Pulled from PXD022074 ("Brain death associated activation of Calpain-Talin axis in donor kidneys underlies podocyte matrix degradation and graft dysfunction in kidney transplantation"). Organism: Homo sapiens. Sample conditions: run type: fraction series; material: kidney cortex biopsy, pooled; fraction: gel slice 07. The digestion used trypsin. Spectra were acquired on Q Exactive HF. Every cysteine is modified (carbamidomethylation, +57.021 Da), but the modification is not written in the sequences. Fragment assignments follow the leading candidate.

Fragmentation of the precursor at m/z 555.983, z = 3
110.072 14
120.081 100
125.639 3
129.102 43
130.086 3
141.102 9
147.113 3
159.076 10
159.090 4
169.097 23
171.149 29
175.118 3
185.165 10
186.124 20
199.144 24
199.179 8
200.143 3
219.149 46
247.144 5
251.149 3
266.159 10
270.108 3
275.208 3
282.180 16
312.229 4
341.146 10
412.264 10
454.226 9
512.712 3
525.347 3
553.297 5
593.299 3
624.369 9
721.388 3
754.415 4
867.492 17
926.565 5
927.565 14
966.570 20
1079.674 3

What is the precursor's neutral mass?
That works out to 1664.927 Da: (m/z − 1.00728) × 3.

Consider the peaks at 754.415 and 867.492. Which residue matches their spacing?
That is a gap of 113.077, so it matches leucine or isoleucine (L/I) (residue mass 113.084).

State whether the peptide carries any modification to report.
Negative.

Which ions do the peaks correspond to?
147.113 y1
275.208 y2
412.264 y3
525.347 y4
754.415 y6
867.492 y7
966.570 y8
1079.674 y9
624.369 y11^2
247.144 b2
129.102 y1-H2O
130.086 y1-NH3
219.149 a2
141.102 int(PA-CO)
169.097 int(PA)
251.149 int(IH)
266.159 int(HK)
270.108 int(GDP)
282.180 int(PAL)
341.146 int(GDPA)
110.072 immonium H
120.081 immonium F

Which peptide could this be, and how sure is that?
  FVGDPALVLNDIHKK | near certain